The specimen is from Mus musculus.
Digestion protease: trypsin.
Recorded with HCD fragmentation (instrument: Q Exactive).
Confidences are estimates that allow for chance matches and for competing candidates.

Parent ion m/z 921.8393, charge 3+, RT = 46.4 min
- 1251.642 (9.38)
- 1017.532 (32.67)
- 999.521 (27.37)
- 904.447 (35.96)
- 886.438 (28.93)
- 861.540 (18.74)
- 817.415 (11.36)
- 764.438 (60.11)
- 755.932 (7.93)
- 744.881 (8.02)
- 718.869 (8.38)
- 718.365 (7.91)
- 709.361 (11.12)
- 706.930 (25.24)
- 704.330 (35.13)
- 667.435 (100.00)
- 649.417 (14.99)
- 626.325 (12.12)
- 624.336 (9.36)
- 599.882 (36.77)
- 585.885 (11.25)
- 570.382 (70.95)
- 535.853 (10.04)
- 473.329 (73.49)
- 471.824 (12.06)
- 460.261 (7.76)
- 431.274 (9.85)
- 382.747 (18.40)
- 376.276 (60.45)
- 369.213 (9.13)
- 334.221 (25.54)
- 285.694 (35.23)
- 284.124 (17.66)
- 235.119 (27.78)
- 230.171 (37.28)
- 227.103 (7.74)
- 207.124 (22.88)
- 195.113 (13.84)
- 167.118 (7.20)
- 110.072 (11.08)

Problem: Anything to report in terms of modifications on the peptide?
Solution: Yes, list a TMT 6/10/11-plex tag on the N-terminus and a TMT 6/10/11-plex tag on K22.

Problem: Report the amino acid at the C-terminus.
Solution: The residue is lysine (K).

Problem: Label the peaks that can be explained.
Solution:
376.276: y(1)
473.329: y(2)
570.382: y(3)
285.694: y(3) 2+
667.435: y(4)
334.221: y(4) 2+
382.747: y(5) 2+
861.540: y(6)
431.274: y(6) 2+
460.261: b(2)
704.330: b(4)
817.415: b(5)
904.447: b(6)
1017.532: b(7)
1251.642: b(9)
626.325: b(9) 2+
718.365: b(11) 2+
886.438: b(6)-H2O
999.521: b(7)-H2O
709.361: b(11)-H2O 2+
744.881: b(12)-H2O 2+
167.118: PP-CO internal
195.113: PP internal
207.124: PH-CO internal
227.103: PE internal
235.119: PH internal
284.124: PEG internal
110.072: immonium H
230.171: intact tag
718.869: b(11) 2+ 13C

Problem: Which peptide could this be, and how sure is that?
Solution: (tmt)-TEEDLSLPHPSAPEGLPPPPPK(tmt) (99%)

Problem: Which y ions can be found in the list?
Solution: y1, y2, y3, y4, y5 and y6.

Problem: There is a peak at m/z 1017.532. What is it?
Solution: The m/z 1017.532 peak is b(7), meaning the first 7 residues (TEEDLSL), charge 1+.